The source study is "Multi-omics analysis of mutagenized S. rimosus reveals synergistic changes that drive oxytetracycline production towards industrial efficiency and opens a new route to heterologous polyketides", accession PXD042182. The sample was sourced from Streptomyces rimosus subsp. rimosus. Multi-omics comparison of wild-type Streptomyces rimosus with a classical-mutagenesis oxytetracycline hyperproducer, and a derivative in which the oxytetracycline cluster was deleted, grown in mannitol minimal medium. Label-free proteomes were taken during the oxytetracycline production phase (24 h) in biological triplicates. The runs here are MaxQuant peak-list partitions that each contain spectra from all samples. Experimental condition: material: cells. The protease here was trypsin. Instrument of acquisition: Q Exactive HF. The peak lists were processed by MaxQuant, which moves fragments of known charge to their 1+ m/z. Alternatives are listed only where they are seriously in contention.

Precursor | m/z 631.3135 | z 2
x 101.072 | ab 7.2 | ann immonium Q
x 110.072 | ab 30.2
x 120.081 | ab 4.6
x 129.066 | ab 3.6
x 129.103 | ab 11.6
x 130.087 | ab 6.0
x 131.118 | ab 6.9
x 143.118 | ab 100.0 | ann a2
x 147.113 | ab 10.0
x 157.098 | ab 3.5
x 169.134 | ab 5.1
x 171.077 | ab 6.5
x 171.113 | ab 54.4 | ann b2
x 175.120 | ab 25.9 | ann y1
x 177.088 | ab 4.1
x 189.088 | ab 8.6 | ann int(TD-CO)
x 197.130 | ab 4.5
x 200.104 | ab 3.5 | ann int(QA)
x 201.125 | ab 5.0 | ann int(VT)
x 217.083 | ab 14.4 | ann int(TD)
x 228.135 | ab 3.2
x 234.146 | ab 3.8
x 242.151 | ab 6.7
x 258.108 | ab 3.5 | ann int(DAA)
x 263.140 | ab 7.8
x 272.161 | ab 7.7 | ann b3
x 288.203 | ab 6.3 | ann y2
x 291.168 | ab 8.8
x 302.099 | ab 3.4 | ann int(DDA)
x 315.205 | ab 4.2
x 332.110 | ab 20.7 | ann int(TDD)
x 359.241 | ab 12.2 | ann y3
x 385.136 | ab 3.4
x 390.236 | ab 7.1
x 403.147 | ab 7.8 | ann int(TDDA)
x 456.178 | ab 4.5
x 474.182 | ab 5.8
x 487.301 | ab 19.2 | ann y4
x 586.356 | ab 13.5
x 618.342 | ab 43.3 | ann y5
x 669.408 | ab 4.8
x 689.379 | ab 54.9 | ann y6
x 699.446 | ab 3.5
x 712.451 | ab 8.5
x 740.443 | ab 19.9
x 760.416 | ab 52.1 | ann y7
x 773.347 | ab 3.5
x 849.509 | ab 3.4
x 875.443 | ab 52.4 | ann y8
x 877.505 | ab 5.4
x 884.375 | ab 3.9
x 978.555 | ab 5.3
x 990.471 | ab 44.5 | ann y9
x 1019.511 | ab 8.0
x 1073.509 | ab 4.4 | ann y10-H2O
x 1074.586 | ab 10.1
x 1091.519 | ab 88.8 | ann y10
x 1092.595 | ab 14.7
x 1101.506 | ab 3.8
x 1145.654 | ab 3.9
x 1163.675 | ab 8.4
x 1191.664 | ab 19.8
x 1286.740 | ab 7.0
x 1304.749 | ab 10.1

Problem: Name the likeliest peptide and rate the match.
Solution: AVTDDAAMQALR
Conf.: high, 99%

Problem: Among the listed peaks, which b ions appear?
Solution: b2 and b3.

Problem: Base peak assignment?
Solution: m/z 143.118 is assigned as a2, that is, the first 2 residues (AV), charge 1+, minus CO.